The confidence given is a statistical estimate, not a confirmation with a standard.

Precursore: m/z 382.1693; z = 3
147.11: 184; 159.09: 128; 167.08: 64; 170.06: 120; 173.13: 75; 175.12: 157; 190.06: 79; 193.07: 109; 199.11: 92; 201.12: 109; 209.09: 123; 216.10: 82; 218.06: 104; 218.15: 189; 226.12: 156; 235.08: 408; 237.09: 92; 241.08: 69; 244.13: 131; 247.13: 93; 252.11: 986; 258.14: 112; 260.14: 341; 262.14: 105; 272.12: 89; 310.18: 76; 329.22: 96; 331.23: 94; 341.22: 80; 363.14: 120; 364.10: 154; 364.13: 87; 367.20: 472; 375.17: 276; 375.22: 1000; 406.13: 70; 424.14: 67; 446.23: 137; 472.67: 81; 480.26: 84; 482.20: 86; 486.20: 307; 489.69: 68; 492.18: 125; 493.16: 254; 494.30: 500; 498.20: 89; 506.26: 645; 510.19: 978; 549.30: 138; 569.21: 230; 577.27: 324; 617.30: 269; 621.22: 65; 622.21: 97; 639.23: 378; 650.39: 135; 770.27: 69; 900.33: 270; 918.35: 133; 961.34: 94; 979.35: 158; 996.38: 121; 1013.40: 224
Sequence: NHEEEMKDL, probability 99%
Molecular formula: C46H73N13O19S
Matched intensity: 53%
From protein: Keratin, type I cytoskeletal 10 (KRT10, P13645)
Species: Homo sapiens
Precursor neutral mass: 1143.486 Da
Peptide ends: one end was not made by the enzyme
Order not fixed by the main ion series: N1-H2
Assigned peaks:
y2+ +DL 247.13
y3+ +K 375.22
y4+ +M 506.26
b2+ +NH 252.11
b4+ +EE 510.19
b5+ +E 639.23
b6+ +M 770.27
b8+ +KD 1013.40
y5-H2O+ 617.30
b2-NH3+ 235.08
b3-H2O+ 363.14
b3-NH3+ 364.13
b4-H2O+ 492.18
b4-NH3+ 493.16
b5-H2O+ 621.22
b5-NH3+ 622.21
b8-NH3+ 996.38
b8-H2O++ 498.20
a4+ 482.20
int KD 244.13
int MK 260.14
int MKD 375.17

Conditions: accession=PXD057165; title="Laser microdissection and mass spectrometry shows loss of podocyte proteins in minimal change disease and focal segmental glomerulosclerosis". Organism: Homo sapiens. Experimental condition: material: kidney glomeruli (laser-microdissected, FFPE biopsy); clinical group: control (time zero kidney transplant). Proteins were digested with trypsin. Run on Q Exactive.